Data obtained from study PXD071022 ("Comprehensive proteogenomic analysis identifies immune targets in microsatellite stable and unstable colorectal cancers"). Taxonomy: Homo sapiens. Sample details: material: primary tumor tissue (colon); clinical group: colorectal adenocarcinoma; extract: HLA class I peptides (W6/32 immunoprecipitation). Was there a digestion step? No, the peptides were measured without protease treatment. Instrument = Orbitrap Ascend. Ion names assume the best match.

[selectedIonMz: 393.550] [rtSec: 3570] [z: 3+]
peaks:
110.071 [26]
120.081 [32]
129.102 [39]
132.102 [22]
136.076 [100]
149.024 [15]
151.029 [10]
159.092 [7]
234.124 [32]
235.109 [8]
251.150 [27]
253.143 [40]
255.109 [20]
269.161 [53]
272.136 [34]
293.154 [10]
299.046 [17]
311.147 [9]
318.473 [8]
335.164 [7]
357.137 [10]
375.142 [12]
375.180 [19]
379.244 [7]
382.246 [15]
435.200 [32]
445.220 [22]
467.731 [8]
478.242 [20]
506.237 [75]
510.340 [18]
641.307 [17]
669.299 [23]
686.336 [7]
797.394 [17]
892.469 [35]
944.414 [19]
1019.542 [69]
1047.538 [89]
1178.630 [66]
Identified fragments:
y1 132.102
y2 269.161
y3 382.246
y4 510.340
b2 272.136
b3 435.200
b4 506.237
b5 669.299
b6 797.394
b8 1047.538
y2-H2O 251.150
b2-NH3 255.109
b7-H2O 892.469
a4 478.242
a5 641.307
a8 1019.542
precursor 1178.630
int(YA) 235.109
int(KIH) 379.244
Imm-H 110.071
Imm-Y 136.076
Possible identities:
  DRYAYKIHL (confidence 99%)
Formula: C55H83N15O14
Backbone bonds with an ion: 7 of 8
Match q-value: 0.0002
Protein: Peripheral plasma membrane protein CASK (CASK, O14936)
Protein's organism: Homo sapiens
Measured neutral mass: 1177.628 Da